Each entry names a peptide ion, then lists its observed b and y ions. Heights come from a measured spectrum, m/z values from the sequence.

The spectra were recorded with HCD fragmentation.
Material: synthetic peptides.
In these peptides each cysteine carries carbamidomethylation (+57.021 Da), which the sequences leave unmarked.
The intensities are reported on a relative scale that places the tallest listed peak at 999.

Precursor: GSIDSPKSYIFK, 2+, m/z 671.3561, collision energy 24
peak 145.061 60 <b2>
peak 147.113 500 <y1>
peak 258.145 20 <b3>
peak 294.181 899 <y2>
peak 373.172 220 <b4>
peak 407.265 110 <y3>
peak 441.758 30 <y7 2+>
peak 460.204 180 <b5>
peak 468.227 20 <b9 2+>
peak 485.274 430 <y8 2+>
peak 542.787 490 <y9 2+>
peak 570.329 60 <y4>
peak 598.303 30 <b11 2+>
peak 599.329 589 <y10 2+>
peak 642.845 200 <y11 2+>
peak 657.361 170 <y5>
peak 772.384 60 <b8>
peak 785.456 70 <y6>
peak 882.508 839 <y7>
peak 935.447 260 <b9>
peak 969.540 440 <y8>
peak 1048.531 999 <b10>
peak 1084.567 639 <y9>
peak 1195.599 450 <b11>

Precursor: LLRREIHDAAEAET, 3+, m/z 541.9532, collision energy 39
peak 120.066 470 <y1>
peak 334.714 20 <b5 2+>
peak 383.277 20 <b3>
peak 391.256 10 <b6 2+>
peak 459.785 110 <b7 2+>
peak 517.299 999 <b8 2+>
peak 539.378 30 <b4>
peak 552.817 280 <b9 2+>
peak 588.336 330 <b10 2+>
peak 652.857 879 <b11 2+>
peak 688.376 170 <b12 2+>
peak 752.897 100 <b13 2+>
peak 781.504 20 <b6>

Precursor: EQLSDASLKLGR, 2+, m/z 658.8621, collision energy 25
peak 175.119 50 <y1>
peak 232.140 240 <y2>
peak 258.108 819 <b2>
peak 345.224 270 <y3>
peak 371.193 200 <b3>
peak 372.740 70 <y7 2+>
peak 430.253 60 <y8 2+>
peak 458.225 40 <b4>
peak 473.319 230 <y4>
peak 473.769 210 <y9 2+>
peak 530.311 569 <y10 2+>
peak 573.251 90 <b5>
peak 586.404 140 <y5>
peak 594.341 240 <y11 2+>
peak 644.289 60 <b6>
peak 673.436 370 <y6>
peak 731.321 30 <b7>
peak 744.473 470 <y7>
peak 844.405 40 <b8>
peak 859.500 390 <y8>
peak 946.532 999 <y9>
peak 972.500 20 <b9>
peak 1059.616 769 <y10>
peak 1085.584 70 <b10>
peak 1142.605 20 <b11>

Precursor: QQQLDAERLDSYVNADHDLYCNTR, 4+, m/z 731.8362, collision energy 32
peak 175.119 436 <y1>
peak 276.167 36 <y2>
peak 390.210 73 <y3>
peak 460.198 36 <y11 3+>
peak 539.740 581 <y8 2+>
peak 541.783 91 <b9 2+>
peak 550.240 291 <y4>
peak 597.254 127 <y9 2+>
peak 599.297 145 <b10 2+>
peak 632.772 109 <y10 2+>
peak 689.794 291 <y11 2+>
peak 700.319 164 <b18 3+>
peak 704.657 73 <y17 3+>
peak 713.304 490 <y5>
peak 739.328 218 <y12 2+>
peak 747.671 164 <y18 3+>
peak 771.350 654 <y19 3+>
peak 809.693 999 <y20 3+>
peak 813.374 200 <b7>
peak 820.860 54 <y13 2+>
peak 826.388 599 <y6>
peak 847.387 618 <y21 3+>
peak 864.376 345 <y14 2+>
peak 921.889 91 <y15 2+>
peak 932.760 54 <y23 3+>
peak 941.415 726 <y7>
peak 1078.474 236 <y8>
peak 1193.500 109 <y9>
peak 1264.537 54 <y10>
peak 1378.580 91 <y11>

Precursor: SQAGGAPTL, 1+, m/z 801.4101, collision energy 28
peak 216.098 80 <b2>
peak 233.150 50 <y2>
peak 287.135 50 <b3>
peak 330.202 999 <y3>
peak 344.156 60 <b4>
peak 401.178 60 <b5>
peak 401.239 100 <y4>
peak 458.261 20 <y5>
peak 472.215 370 <b6>
peak 515.282 40 <y6>
peak 569.268 20 <b7>
peak 586.320 90 <y7>
peak 670.315 30 <b8>

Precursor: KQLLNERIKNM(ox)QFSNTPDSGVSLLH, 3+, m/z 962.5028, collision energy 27
peak 156.077 999 <y1>
peak 269.161 261 <y2>
peak 382.245 43 <y3>
peak 469.277 87 <y4>
peak 562.351 43 <b9 2+>
peak 692.890 43 <b11 2+>
peak 712.399 130 <y7>
peak 756.919 87 <b12 2+>
peak 830.454 174 <b13 2+>
peak 873.970 87 <b14 2+>
peak 924.479 304 <y9>
peak 930.991 87 <b15 2+>
peak 981.515 261 <b16 2+>
peak 1025.526 43 <y10>
peak 1087.555 130 <b18 2+>
peak 1226.601 87 <y12>
peak 1309.174 87 <b23 2+>
peak 1315.174 43 <y23 2+>
peak 1365.716 217 <b24 2+>

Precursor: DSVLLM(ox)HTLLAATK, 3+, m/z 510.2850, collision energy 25
peak 147.113 60 <y1>
peak 203.066 170 <b2>
peak 248.160 20 <y2>
peak 302.135 80 <b3>
peak 319.198 10 <y3>
peak 390.235 30 <y4>
peak 415.219 50 <b4>
peak 427.758 40 <y8 2+>
peak 501.276 190 <y9 2+>
peak 503.319 50 <y5>
peak 557.818 460 <y10 2+>
peak 614.360 999 <y11 2+>
peak 616.403 20 <y6>
peak 663.894 440 <y12 2+>
peak 707.410 20 <y13 2+>
peak 717.451 20 <y7>
peak 854.509 30 <y8>